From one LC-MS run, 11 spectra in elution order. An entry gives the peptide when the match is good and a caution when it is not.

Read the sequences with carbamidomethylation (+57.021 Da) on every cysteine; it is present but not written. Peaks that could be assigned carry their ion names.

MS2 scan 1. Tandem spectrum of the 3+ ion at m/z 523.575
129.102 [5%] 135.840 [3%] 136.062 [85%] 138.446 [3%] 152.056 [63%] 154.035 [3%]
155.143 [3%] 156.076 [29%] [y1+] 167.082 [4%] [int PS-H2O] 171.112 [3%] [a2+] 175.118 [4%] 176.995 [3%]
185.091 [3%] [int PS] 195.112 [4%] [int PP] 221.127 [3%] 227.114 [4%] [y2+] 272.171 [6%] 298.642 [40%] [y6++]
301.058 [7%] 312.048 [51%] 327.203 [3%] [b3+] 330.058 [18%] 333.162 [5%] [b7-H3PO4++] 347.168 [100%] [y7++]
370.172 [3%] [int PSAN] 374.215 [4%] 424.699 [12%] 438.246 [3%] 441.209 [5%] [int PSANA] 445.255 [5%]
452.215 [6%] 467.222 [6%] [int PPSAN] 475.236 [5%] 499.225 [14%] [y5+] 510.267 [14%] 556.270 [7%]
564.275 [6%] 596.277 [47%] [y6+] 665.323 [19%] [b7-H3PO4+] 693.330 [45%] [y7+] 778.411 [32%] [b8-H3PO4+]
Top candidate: TPKDS[Phospho]PGIPPSANAH
Est. probability: 0.90
Other candidates: T[Phospho]PKDSPGIPPSANAH [0.10]
These differ only in where the modification sits.
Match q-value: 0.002
Measured neutral mass: 1567.703 Da
Termini: one end was not made by the enzyme

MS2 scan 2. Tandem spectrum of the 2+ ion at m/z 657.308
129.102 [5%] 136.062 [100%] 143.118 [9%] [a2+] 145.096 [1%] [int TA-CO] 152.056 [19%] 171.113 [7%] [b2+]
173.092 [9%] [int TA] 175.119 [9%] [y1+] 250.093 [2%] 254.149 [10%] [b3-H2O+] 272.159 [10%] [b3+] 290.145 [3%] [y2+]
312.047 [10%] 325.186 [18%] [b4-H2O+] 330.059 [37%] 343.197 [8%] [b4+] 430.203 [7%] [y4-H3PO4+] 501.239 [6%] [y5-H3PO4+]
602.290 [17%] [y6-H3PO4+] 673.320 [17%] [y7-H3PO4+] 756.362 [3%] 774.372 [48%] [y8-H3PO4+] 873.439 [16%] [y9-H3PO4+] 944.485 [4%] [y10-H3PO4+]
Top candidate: AVTAVTATAAS[Phospho]DR
Est. probability: 0.98
Measured neutral mass: 1312.601 Da
Termini: one end was not made by the enzyme

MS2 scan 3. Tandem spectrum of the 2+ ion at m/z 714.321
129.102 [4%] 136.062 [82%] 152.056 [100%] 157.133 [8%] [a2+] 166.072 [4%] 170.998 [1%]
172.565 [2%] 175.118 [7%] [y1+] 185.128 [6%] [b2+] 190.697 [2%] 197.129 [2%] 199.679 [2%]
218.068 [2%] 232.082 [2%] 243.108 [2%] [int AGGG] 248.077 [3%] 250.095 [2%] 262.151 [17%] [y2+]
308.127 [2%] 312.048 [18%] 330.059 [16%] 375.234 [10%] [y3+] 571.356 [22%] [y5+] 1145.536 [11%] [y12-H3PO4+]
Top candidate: IAGGGSSCS[Phospho]PVLSR
Est. probability: 0.45
Other candidates: IAGGGS[Phospho]SCSPVLSR [0.25]; IAGGGSS[Phospho]CSPVLSR [0.20]
These differ only in where the modification sits.
Measured neutral mass: 1426.627 Da

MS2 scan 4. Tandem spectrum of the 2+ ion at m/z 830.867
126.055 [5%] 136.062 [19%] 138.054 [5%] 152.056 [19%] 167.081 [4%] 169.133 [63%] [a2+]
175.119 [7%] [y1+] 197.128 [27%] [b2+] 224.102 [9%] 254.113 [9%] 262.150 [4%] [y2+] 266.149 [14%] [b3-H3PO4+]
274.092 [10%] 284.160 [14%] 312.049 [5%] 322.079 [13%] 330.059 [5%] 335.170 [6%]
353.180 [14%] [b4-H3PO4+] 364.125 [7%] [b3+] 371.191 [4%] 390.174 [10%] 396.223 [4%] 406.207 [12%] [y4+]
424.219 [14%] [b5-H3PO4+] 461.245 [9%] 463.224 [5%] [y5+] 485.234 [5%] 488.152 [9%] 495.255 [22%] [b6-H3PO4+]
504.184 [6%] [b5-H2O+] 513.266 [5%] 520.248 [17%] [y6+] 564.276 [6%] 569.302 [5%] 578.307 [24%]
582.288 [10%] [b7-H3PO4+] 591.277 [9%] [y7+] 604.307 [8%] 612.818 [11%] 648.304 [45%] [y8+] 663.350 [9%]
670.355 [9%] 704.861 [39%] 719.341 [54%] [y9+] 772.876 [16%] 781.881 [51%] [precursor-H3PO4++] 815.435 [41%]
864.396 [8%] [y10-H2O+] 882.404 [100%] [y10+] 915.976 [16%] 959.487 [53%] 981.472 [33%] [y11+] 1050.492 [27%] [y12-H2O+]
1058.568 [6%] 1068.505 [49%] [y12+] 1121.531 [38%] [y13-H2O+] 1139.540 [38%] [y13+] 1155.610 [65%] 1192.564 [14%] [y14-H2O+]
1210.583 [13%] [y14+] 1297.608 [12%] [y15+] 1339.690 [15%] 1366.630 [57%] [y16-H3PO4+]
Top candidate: PVS[Phospho]SAASVYAGAGGSGSR
Est. probability: 0.75
Other candidates: PVSS[Phospho]AASVYAGAGGSGSR [0.15]; PVSSAAS[Phospho]VYAGAGGSGSR [0.10]
These differ only in where the modification sits.
Measured neutral mass: 1659.719 Da

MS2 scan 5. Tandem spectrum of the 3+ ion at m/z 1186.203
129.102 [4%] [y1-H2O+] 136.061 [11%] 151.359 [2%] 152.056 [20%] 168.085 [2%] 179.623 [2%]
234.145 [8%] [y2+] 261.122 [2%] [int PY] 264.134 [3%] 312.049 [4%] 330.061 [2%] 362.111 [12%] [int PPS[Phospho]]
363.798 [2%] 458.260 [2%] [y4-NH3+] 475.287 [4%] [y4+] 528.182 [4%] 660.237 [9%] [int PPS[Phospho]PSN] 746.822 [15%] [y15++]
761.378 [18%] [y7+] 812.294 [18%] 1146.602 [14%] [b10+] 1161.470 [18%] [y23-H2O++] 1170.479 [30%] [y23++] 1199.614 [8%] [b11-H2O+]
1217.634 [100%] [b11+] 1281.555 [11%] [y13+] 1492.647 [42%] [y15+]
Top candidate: KPYVSLAQQMAPPS[Phospho]PSNSTPNSSSGSN[Deamidated]GNDQLSK
Est. probability: 0.60
Measured neutral mass: 3555.587 Da

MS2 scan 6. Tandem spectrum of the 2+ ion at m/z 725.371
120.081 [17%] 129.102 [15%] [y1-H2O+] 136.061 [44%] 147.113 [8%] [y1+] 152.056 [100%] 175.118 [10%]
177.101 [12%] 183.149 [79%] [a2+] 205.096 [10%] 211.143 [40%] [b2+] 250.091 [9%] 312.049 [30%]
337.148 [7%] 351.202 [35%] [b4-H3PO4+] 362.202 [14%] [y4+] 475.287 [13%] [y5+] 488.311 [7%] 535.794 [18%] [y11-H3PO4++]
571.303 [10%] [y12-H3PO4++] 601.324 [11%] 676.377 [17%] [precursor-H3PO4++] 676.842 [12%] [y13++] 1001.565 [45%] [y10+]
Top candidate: PLAS[Phospho]PTNTLLGSAK
Est. probability: 0.99
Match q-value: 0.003
Measured neutral mass: 1448.727 Da
Termini: one end was not made by the enzyme

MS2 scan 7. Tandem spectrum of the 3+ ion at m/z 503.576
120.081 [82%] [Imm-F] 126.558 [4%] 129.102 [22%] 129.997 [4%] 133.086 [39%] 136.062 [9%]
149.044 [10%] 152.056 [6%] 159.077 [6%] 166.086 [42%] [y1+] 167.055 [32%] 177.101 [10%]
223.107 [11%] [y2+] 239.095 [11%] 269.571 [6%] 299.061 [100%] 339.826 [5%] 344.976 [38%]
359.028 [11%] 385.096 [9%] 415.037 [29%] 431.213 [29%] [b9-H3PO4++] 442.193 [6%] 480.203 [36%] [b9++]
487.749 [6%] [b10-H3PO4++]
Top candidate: KS[Phospho]PSAGDVHILTGF
Est. probability: 0.75
Other candidates: KSPS[Phospho]AGDVHILTGF [0.15]
These differ only in where the modification sits.
Measured neutral mass: 1507.706 Da

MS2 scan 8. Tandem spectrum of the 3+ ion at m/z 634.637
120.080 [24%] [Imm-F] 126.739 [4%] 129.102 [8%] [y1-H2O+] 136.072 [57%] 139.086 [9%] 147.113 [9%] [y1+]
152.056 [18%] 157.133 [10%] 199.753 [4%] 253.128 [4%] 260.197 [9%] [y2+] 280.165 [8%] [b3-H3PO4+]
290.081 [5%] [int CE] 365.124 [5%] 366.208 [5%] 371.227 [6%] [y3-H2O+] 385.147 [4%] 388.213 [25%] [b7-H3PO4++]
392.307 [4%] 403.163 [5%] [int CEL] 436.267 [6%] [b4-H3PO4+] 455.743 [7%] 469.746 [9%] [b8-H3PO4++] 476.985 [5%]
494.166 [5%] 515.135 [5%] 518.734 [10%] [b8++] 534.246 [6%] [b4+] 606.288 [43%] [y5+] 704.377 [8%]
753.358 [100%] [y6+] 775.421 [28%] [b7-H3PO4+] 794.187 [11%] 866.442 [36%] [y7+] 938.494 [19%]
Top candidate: S[Phospho]PLRPQNYLFGCELK
Est. probability: 0.99
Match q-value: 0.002
Measured neutral mass: 1900.889 Da
Termini: one end was not made by the enzyme

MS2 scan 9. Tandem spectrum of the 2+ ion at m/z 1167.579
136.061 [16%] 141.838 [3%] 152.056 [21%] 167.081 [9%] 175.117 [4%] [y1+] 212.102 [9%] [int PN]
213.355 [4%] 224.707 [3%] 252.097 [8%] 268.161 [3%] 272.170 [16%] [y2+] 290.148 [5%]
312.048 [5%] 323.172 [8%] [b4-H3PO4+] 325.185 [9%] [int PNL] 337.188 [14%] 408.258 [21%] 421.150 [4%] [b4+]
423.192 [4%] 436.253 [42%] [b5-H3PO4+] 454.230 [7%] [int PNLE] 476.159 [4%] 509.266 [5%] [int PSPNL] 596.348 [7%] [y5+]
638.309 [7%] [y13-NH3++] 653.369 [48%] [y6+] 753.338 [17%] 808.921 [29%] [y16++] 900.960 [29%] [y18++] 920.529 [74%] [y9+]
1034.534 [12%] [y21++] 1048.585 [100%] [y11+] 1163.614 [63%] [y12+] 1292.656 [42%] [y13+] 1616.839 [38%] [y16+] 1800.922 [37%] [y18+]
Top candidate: VS[Phospho]PGLPSPNLEN[Deamidated]GAPAVGPVQPR
Est. probability: 0.90
Measured neutral mass: 2333.143 Da

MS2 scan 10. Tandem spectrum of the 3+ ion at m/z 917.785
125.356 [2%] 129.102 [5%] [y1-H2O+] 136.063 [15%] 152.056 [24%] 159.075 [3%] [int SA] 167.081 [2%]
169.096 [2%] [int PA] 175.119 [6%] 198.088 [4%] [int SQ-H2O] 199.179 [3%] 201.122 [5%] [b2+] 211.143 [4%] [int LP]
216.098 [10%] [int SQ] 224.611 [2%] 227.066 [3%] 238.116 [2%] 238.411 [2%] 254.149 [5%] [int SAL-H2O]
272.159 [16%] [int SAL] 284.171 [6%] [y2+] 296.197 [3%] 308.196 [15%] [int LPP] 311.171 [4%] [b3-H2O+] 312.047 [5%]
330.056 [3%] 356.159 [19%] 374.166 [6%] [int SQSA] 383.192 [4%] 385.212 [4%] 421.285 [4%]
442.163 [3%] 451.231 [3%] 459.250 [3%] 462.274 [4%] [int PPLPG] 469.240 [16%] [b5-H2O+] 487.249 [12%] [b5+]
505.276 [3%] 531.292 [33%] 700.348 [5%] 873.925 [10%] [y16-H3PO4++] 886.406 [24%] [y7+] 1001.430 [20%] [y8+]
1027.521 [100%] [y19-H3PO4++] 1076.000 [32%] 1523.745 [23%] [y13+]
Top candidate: ISQSALPPLPGS[Phospho]PAIQIN[Deamidated]GEWETHK
Est. probability: 0.90
Measured neutral mass: 2750.333 Da

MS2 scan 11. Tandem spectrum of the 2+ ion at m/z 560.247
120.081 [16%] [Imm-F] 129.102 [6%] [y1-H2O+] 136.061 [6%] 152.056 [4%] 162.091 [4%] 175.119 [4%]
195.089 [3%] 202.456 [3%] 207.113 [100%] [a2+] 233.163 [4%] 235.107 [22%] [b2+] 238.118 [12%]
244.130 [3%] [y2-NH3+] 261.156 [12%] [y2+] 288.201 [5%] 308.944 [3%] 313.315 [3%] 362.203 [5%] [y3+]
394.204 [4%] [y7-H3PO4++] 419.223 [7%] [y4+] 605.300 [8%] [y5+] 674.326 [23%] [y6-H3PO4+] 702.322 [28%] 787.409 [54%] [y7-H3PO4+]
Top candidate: SFLS[Phospho]WGTNK
Est. probability: 0.99
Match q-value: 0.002
Measured neutral mass: 1118.479 Da
Termini: one end was not made by the enzyme

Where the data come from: organism=Homo sapiens. Experimental condition: material: cancer cell line. Proteins were subjected to digestion with trypsin. The instrument used was Q Exactive Plus.